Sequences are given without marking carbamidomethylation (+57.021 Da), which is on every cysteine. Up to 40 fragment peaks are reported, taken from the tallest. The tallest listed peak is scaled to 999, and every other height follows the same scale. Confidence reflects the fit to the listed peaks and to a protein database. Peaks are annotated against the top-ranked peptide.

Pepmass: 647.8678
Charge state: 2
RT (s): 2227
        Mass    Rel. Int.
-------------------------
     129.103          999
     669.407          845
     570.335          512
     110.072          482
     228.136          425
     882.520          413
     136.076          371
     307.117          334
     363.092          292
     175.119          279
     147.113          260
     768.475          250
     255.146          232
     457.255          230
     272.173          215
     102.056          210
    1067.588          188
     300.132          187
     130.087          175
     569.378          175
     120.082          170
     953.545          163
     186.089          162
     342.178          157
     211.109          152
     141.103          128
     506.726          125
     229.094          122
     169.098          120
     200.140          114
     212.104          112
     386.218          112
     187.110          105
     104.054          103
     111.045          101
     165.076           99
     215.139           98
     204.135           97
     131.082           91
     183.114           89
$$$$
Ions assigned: 175.119: y1, 272.173: y2, 386.218: y3, 457.255: y4, 570.335: y5, 669.407: y6, 768.475: y7, 882.520: y8, 953.545: y9, 1067.588: y10, 228.136: b2, 342.178: b3, 255.146: y2-17, 211.109: b2-17, 200.140: a2, 186.089: int NA, 212.104: int NP, 229.094: int NN, 300.132: int NNA
Proposed sequence: LNNANVVIANPR - 0.99
PTMs: none | Theoretical neutral mass: 1293.7153 Da | Source protein: Putative molybdopterin oxidoreductase, molybdopterin-containing subunit (KsCSTR_45640, Q1PWG5) | Species: Kuenenia stuttgartiensis | Observed mass: 1293.721 Da | Residues whose order the peaks leave open: L1-N2

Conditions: The study's record names Candidatus Kuenenia stuttgartensis and Candidatus Brocadia sapporoensis. Experimental condition: material: enrichment culture biomass. For digestion, trypsin was used. Run on Q Exactive, fragmented with HCD.